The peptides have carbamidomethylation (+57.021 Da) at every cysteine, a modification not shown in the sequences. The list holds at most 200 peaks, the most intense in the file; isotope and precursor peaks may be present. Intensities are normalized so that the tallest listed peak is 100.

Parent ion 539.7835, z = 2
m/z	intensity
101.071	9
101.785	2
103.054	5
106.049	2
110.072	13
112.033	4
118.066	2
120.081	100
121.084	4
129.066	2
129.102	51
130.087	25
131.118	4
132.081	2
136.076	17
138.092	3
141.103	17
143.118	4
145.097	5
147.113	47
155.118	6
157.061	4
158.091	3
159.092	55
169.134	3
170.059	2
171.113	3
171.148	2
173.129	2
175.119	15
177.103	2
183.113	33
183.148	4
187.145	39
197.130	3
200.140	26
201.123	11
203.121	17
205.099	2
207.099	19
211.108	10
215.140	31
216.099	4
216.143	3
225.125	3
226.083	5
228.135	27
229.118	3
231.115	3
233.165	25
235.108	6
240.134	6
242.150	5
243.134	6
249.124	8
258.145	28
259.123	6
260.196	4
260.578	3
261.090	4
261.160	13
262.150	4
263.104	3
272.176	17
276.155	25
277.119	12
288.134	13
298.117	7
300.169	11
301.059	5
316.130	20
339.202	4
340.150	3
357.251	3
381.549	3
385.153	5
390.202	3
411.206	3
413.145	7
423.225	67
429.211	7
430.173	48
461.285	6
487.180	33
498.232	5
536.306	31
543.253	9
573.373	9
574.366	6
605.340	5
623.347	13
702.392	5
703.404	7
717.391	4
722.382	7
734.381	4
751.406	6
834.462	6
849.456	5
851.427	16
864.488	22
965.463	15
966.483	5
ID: INEWIFEK
Chance of being right: 0.99
Other contenders: n/a
Elemental formula: C52H75N11O14 | Monoisotopic mass: 1077.5495 Da | Bonds covered: 7 of 7 | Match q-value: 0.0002 | From protein: HD domain-containing protein (TPE_1934, S6A0X3) | Position in protein: 97-104 | Observed mass: 1077.552 Da | Order not shown by the fragments: none
Fragment ions: 147.113 is y1 | 276.155 is y2 | 423.225 is y3 | 536.306 is y4 | 722.382 is y5 | 851.427 is y6 | 965.463 is y7 | 228.135 is b2 | 543.253 is b4 | 129.102 is y1-H2O | 130.087 is y1-NH3 | 258.145 is y2-H2O | 259.123 is y2-NH3 | 211.108 is b2-NH3 | 340.150 is b3-NH3 | 200.140 is a2 | 390.202 is internal IFE | 429.211 is internal EWI | 430.173 is internal NEW | 120.081 is immonium F | 159.092 is immonium W | 121.084 is immonium F 13C

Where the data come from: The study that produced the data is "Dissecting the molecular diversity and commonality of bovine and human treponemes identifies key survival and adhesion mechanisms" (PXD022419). Conditions of this sample: organism: Treponema pedis; material: cell pellet. Digestion of the proteins employed trypsin. MS instrument: Q Exactive.